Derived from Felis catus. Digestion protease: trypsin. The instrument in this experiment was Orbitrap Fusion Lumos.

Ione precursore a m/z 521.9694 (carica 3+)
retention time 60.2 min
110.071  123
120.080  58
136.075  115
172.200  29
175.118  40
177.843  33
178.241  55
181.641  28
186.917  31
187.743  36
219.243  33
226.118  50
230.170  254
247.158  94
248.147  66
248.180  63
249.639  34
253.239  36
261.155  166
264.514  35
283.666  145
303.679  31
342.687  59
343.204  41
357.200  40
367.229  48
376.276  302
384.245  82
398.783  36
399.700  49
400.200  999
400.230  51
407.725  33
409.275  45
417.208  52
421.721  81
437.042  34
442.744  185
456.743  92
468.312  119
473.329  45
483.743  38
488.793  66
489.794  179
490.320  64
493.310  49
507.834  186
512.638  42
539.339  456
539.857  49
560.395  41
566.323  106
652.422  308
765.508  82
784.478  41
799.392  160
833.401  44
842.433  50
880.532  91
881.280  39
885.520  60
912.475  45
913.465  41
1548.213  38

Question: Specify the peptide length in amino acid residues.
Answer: Number of residues: 9.

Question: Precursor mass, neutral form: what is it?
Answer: 1562.886 Da, obtained as 3 × (m/z − 1.00728).

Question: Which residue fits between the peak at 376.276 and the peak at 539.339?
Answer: A gap of 163.063 fits tyrosine (Y), residue mass 163.063.

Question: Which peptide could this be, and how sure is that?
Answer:
1. [TMT6plex]-PGHYDILYK[TMT6plex] [0.99]

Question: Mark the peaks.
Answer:
110.071 → Imm-H
136.075 → Imm-Y
230.170 → tag ion
261.155 → b3²⁺
342.687 → b4²⁺
376.276 → y1
384.245 → b2
400.200 → b5²⁺
456.743 → b6²⁺
493.310 → a3
539.339 → y2
652.422 → y3
765.508 → y4
799.392 → b5
880.532 → y5
912.475 → b6

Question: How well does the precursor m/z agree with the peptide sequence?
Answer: Calc. m/z 521.9694, error +0.1 ppm.

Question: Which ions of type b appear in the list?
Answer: b2, b3, b4, b5 and b6.